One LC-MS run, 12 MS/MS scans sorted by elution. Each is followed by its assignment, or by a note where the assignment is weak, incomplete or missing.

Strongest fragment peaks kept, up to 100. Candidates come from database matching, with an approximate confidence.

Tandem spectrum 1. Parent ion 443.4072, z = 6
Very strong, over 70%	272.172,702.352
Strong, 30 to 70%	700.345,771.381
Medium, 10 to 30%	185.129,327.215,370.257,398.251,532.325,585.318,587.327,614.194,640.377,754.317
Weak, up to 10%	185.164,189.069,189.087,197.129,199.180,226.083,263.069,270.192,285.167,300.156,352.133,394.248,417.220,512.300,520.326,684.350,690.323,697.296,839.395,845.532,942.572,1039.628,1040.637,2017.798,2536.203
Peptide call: RLGANQENQQPNHQPPGKKPFLR via the M+1 peak (probable)
Modified residues: none
Source protein: Kinesin-like protein KIF20A (Kif20a, P97329)
Measured neutral mass: 2654.400 Da (M+1 peak)
Annotated peaks:
270.192  b2
327.215  b3
370.257  a4
398.251  b4
417.220  y22^6
512.300  b5
520.326  y9^2
532.325  y4
845.532  y7
942.572  y8
1039.628  y9
1040.637  y9 13C

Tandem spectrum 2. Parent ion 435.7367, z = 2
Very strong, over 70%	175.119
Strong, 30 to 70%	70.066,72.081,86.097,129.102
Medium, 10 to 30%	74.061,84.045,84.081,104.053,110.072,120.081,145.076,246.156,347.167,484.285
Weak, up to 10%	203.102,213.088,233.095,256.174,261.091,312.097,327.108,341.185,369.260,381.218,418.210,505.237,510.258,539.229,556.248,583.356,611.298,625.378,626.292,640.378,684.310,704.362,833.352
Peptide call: ETGVDLTK(+8.01) (probable)
Modified residues: a heavy SILAC label on K8
Source protein: Stress-70 protein, mitochondrial (Hspa9, P38647)
Measured neutral mass: 869.459 Da
Annotated peaks:
72.081  imm. V
74.061  imm. T
84.045  imm. E-H2O
86.097  imm. L/I
203.102  a2
213.088  b2-H2O
256.174  y2
369.260  y3
484.285  y4
583.356  y5
640.378  y6

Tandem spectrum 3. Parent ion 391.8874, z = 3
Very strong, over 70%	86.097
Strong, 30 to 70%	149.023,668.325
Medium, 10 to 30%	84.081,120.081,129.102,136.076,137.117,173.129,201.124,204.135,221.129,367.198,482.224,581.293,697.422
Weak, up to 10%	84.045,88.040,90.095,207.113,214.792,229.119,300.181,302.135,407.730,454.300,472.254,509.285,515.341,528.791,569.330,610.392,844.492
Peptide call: VETFSGVYK(+8.01)K(+8.01) (likely)
Measured neutral mass: 1172.640 Da
Annotated peaks:
84.045  imm. E-H2O
120.081  imm. F
136.076  imm. Y
137.117  y1-H2O
201.124  a2
229.119  b2
454.300  y3
528.791  y9-H2O^2
610.392  y5
697.422  y6
844.492  y7

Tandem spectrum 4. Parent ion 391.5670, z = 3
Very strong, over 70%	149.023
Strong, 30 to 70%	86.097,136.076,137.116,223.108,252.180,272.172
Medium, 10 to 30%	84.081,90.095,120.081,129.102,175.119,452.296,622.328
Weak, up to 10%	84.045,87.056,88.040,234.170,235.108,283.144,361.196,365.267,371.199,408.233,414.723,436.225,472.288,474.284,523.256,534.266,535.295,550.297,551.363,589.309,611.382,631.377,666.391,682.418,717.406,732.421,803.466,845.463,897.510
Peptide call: VK(+8.01)GDVDVSLPK(+8.01) (confident)
Modified residues: a heavy SILAC label on K2 and a heavy SILAC label on K11
Source protein: AHNAK nucleoprotein (Ahnak, E9Q616)
Measured neutral mass: 1171.679 Da
Annotated peaks:
86.097  imm. L/I
88.040  imm. D
137.116  y1-H2O
234.170  y2-H2O
252.180  y2
365.267  y3
408.233  b4
452.296  y4
551.363  y5
622.328  b6
666.391  y6

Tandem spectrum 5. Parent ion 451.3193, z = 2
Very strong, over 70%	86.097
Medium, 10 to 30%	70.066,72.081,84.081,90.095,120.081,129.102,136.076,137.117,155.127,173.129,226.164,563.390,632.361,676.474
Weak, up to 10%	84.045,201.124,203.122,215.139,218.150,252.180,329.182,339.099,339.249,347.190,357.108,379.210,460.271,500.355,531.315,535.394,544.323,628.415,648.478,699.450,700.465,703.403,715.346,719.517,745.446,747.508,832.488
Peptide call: R(+10.01)ALVILAK(+8.01) (unlikely)
Measured neutral mass: 900.624 Da
Annotated peaks:
72.081  imm. V
86.097  imm. L/I
137.117  y1-H2O
155.127  y1
226.164  y2
339.249  y3
535.394  a5
563.390  b5
648.478  a6
676.474  b6
719.517  a7
747.508  b7

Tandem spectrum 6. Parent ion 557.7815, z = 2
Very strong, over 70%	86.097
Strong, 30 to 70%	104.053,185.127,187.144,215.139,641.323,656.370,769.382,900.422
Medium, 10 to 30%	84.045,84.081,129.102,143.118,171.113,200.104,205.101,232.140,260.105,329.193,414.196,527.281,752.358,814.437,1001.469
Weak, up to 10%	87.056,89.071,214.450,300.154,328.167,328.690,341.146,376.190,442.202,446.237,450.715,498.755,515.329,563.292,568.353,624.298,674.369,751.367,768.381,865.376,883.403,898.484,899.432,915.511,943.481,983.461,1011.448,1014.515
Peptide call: ITMQNLNDR(+10.01) (possible) or LTMQNLNDR(+10.01) (possible)
These differ only by I and L, which have the same mass.
Measured neutral mass: 1113.548 Da
Annotated peaks (first sequence):
84.045  imm. Q-NH3
86.097  imm. L/I
87.056  imm. N
104.053  imm. M
185.127  y1
187.144  a2
215.139  b2
260.105  MQ internal
300.154  y2
328.167  b3-H2O
376.190  y6-H2O^2
414.196  y3
442.202  y7-NH3^2
450.715  y7^2
527.281  y4
624.298  y5-NH3
641.323  y5
751.367  y6-H2O
752.358  y6-NH3
769.382  y6
883.403  y7-NH3
900.422  y7
983.461  y8-H2O
1001.469  y8

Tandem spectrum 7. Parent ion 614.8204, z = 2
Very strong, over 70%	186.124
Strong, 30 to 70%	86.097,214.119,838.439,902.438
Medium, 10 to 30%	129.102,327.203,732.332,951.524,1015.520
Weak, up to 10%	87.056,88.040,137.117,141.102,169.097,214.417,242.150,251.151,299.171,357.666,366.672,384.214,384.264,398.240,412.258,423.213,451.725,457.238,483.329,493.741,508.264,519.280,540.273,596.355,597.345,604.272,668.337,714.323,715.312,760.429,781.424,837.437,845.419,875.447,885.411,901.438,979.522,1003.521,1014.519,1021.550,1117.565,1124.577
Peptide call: NVIGLQM(+15.99)GTNR(+10.01) (confident)
Modified residues: oxidation on M7 and a heavy SILAC label on R11
Source protein: Transgelin-2 (Tagln2, Q9WVA4)
Measured neutral mass: 1227.626 Da
Annotated peaks:
86.097  imm. L/I
87.056  a1
186.124  a2
214.119  b2
242.150  LQ internal
299.171  y2
327.203  b3
357.666  y6-H2O^2
366.672  y6^2
412.258  IGLQ internal
423.213  y7^2
451.725  y8^2
457.238  y4
508.264  y9^2
540.273  y5-CH4SO
604.272  y5
668.337  y6-CH4SO
714.323  y6-H2O
715.312  y6-NH3
732.332  y6
781.424  y7-CH4SO
838.439  y8-CH4SO
845.419  y7
885.411  y8-NH3
902.438  y8
951.524  y9-CH4SO
1015.520  y9

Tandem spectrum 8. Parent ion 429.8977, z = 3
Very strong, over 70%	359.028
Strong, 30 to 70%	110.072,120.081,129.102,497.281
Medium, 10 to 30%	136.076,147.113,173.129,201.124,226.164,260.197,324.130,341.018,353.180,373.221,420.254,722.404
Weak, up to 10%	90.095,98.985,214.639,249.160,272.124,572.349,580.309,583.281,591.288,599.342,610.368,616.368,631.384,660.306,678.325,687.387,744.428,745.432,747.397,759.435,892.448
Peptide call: GEHPGLSIGDVAK(+8.01) (probable)
Modified residues: a heavy SILAC label on K13
Source protein: High mobility group protein B1 (Hmgb1, P63158)
Measured neutral mass: 1286.671 Da
Annotated peaks:
110.072  imm. H
226.164  y2
272.124  GDV internal
324.130  b3
497.281  y5
591.288  b6
610.368  y6
660.306  b7-H2O
678.325  b7

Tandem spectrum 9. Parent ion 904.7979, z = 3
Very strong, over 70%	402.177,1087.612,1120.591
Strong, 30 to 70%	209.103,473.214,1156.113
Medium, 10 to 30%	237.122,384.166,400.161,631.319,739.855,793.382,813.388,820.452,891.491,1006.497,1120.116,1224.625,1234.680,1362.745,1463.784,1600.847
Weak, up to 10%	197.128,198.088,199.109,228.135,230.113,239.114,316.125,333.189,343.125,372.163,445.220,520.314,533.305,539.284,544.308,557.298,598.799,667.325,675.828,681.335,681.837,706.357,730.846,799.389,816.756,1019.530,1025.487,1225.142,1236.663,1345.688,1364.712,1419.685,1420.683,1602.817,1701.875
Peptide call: TYHAPAQ(+0.98)QLTHTQFPVASSISLASR (possible) or TYHAPAQQ(+0.98)LTHTQFPVASSISLASR (possible)
Localization is not certain.
Source protein: Msx2-interacting protein (Spen, Q62504)
Measured neutral mass: 2711.372 Da
Annotated peaks (first sequence):
197.128  PV internal
209.103  HA internal
230.113  TQ internal
237.122  a2
239.114  TH internal
333.189  y3
384.166  b3-H2O
402.177  b3
445.220  a4
473.214  b4
533.305  y5
539.284  PAQ(+0.98)QL internal
544.308  y11^2
675.828  b12^2
730.846  b13-H2O^2
739.855  b13^2
813.388  b14^2
816.756  y23^3
820.452  y8
891.491  y9
1025.487  b19-NH3^2
1087.612  y11
1120.591  y21^2
1156.113  y22^2
1224.625  y23^2
1234.680  y12
1362.745  y13
1463.784  y14
1600.847  y15

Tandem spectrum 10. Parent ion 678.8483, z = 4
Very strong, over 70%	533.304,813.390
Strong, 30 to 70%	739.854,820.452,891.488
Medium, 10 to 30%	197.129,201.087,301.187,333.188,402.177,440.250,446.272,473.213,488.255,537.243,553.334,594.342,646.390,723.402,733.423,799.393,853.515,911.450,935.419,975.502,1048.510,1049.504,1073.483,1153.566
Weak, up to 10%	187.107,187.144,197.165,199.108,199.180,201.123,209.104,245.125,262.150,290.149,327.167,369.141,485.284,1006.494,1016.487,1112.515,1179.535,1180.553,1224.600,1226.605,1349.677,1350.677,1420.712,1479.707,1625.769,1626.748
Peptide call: TYHAPAQQLTHTQ(+0.98)FPVASSISLASR (possible) or TYHAPAQQ(+0.98)LTHTQFPVASSISLASR (unlikely) or TYHAPAQ(+0.98)QLTHTQFPVASSISLASR (unlikely)
Localization is not certain.
Source protein: Msx2-interacting protein (Spen, Q62504)
Measured neutral mass: 2711.364 Da
Annotated peaks (first sequence):
197.129  PV internal
201.123  SI internal
209.104  HA internal
245.125  y2-NH3
262.150  y2
333.188  y3
402.177  b3
446.272  y4
473.213  b4
533.304  y5
646.390  y6
733.423  y7
739.854  b13^2
813.390  b14^2
820.452  y8
891.488  y9
911.450  b16^2
1625.769  b14

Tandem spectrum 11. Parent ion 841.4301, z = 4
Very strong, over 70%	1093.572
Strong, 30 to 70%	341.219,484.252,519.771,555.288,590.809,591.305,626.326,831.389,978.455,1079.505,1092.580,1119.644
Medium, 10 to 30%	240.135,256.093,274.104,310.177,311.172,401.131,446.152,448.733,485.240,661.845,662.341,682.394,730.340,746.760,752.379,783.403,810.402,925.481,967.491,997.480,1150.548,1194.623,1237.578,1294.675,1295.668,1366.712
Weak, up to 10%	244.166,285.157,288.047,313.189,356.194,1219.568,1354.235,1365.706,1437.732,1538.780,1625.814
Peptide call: LAQQQANAAAAAAAAAATATSTAATTPAAAAQQN(+0.98)PPK (possible) or LAQQQANAAAAAAAAAATATSTAATTPAAAAQ(+0.98)QNPPK (unlikely) or LAQQQANAAAAAAAAAATATSTAATTPAAAAQQ(+0.98)NPPK (unlikely)
Localization is not certain.
Source protein: F-box-like/WD repeat-containing protein TBL1X (Tbl1x, Q9QXE7)
Measured neutral mass: 3361.691 Da
Annotated peaks (first sequence):
240.135  PAA internal
244.166  y2
285.157  AAAA internal
311.172  PAAA internal
313.189  b3
341.219  y3
783.403  y7
925.481  y9
967.491  b10
1093.572  y11
1194.623  y12
1295.668  y13
1366.712  y14
1437.732  y15
1538.780  y16
1625.814  y17

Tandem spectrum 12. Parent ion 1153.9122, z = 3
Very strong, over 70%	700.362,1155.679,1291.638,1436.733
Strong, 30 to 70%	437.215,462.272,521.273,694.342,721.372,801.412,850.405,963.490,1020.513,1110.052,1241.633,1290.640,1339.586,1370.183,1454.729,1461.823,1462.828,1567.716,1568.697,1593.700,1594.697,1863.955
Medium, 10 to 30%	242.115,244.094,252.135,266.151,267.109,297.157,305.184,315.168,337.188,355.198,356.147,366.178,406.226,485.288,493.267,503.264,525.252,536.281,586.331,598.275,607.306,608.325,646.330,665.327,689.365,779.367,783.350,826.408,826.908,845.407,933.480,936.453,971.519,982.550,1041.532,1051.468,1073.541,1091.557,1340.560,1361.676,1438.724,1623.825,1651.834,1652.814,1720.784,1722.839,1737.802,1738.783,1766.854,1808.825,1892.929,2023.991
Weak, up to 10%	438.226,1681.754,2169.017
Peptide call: GAMPPAPVPPGTPAPPGPATMMPD(-18.01)GTLGLTPPTTER (unlikely) or GAMPPAPVPPGTPAPPGPATMMPDGT(-18.01)LGLTPPTTER (unlikely)
Localization is not certain.
Measured neutral mass: 3458.715 Da
Annotated peaks (first sequence):
252.135  PPG internal
266.151  PPA internal
462.272  PPAPV internal
521.273  PPGTPA internal
525.252  b6
700.362  y6
721.372  b8
801.412  y7
971.519  y9
1073.541  b12
1110.052  y22^2
1241.633  b14
1361.676  y28-NH3^2
1370.183  y28^2
1436.733  y14
1892.929  b21
2023.991  b22

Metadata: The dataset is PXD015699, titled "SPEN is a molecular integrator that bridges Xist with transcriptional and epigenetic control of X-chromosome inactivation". Species of origin: Mus musculus. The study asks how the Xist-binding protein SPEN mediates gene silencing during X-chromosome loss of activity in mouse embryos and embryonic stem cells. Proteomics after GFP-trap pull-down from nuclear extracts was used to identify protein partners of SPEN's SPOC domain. Nuclear extracts from 50 million cells, sonication and Benzonase digestion, overnight GFP-trap magnetic agarose immunoprecipitation, five washes. Experimental condition: material: nuclear extract; extract: GFP-trap immunoprecipitate. Cleaved with trypsin. Instrument: Q Exactive HF-X; fragmentation: HCD.